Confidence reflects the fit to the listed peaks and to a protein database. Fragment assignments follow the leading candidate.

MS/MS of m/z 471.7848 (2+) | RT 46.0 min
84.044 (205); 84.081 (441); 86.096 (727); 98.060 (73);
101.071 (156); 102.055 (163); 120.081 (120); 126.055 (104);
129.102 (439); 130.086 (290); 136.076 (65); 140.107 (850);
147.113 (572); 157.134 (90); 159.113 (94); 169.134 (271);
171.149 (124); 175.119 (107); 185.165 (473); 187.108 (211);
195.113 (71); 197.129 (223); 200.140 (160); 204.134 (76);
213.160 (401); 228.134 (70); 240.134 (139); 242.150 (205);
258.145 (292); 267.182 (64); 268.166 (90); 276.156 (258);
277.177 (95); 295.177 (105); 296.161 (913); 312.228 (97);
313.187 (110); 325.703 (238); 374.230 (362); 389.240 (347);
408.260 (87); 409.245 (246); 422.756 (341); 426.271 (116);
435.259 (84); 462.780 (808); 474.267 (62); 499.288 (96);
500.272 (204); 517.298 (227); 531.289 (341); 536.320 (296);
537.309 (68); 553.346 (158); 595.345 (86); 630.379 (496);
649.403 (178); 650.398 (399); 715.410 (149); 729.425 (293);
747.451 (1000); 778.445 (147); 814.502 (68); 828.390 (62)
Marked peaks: 84.044 -> imm(E-H2O), 84.081 -> imm(K-NH3), 86.096 -> imm(L/I), 101.071 -> a1, 102.055 -> imm(E), 129.102 -> y1-H2O, 130.086 -> y1-NH3, 147.113 -> y1, 242.150 -> internal LQ, 258.145 -> y2-H2O, 276.156 -> y2, 295.177 -> b2-H2O, 296.161 -> b2-NH3, 313.187 -> b2, 389.240 -> y3, 408.260 -> b3-H2O, 409.245 -> b3-NH3, 426.271 -> b3, 462.780 -> precursor-H2O(2+), 499.288 -> y4-H2O, 500.272 -> y4-NH3, 517.298 -> y4, 536.320 -> b4-H2O, 537.309 -> b4-NH3, 630.379 -> y5, 649.403 -> b5-H2O, 778.445 -> b6-H2O, 814.502 -> y6
Putative peptide: QK[Propionyl]LQLEK (highly likely)
Mods: propionylation on K2
Formula: C42H75N11O13
Precursor mass error: +0.5 ppm
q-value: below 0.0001

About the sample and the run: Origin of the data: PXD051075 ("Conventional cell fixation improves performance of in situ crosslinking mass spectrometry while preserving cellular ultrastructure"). Species listed for the study: Escherichia coli and Homo sapiens. Conditions of this sample: strain: A549; material: cells; treatment: 4% formaldehyde fixation; dose: 1 mM labeling reagent; time: 30 min labeling; medium: Ham's F-12K with 10% FBS. Protease for the digest: trypsin. Acquisition details: instrument Orbitrap Eclipse, fragmentation HCD.